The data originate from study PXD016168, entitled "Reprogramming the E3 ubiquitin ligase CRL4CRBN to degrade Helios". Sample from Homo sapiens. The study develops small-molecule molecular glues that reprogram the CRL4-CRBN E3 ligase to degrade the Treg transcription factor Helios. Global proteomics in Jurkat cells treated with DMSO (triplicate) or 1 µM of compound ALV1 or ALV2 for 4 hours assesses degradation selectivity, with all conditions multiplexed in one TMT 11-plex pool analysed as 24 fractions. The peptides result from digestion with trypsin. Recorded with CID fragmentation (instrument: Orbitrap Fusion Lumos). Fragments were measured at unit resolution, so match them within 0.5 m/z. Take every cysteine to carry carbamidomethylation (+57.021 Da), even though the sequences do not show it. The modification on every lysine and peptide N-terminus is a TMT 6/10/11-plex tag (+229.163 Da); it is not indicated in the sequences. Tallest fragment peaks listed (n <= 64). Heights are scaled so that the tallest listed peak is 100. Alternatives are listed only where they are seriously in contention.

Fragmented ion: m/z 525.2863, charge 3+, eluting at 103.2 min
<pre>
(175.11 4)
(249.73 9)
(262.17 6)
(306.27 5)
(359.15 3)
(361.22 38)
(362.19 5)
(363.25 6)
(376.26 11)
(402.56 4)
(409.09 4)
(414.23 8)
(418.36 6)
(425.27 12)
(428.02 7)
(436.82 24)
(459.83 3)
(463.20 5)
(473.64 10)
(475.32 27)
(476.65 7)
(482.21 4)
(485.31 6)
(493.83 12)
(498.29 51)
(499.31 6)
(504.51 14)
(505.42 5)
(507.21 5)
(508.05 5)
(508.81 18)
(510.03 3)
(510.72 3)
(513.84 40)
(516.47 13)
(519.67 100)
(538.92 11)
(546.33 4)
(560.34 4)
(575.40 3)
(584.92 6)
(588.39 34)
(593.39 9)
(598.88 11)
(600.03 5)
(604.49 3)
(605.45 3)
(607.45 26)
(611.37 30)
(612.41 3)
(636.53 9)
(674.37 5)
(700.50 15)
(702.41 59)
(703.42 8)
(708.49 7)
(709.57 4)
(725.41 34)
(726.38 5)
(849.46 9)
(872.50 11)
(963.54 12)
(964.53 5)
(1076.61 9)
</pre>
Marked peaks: 175.11: y1, 249.73: y3++, 306.27: y4++, 361.22: y2, 362.19: y2 isotope, 363.25: y5++, 418.36: b2, 425.27: b6++, 436.82: y6++, 475.32: b3, 482.21: b7++, 493.83: y7++, 498.29: y3, 499.31: y3 isotope, 519.67: precursor-H2O+++, 538.92: b8++, 560.34: a4, 588.39: b4, 593.39: y4-H2O, 607.45: b9++, 611.37: y4, 612.41: y4 isotope, 700.50: b10++, 702.41: b5, 703.42: b5 isotope, 725.41: y5, 726.38: y5 isotope, 849.46: b6, 872.50: y6, 963.54: b7, 964.53: b7 isotope, 1076.61: b8
Proposed peptide: STGLNFNLHWR, high, 99%
Chemical formula: C69[13C]4H109N20[15N]O18
Theoretical neutral mass: 1572.8364 Da
Mass error: +0.4 ppm
Explained intensity: 71%
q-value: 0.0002
Species: Homo sapiens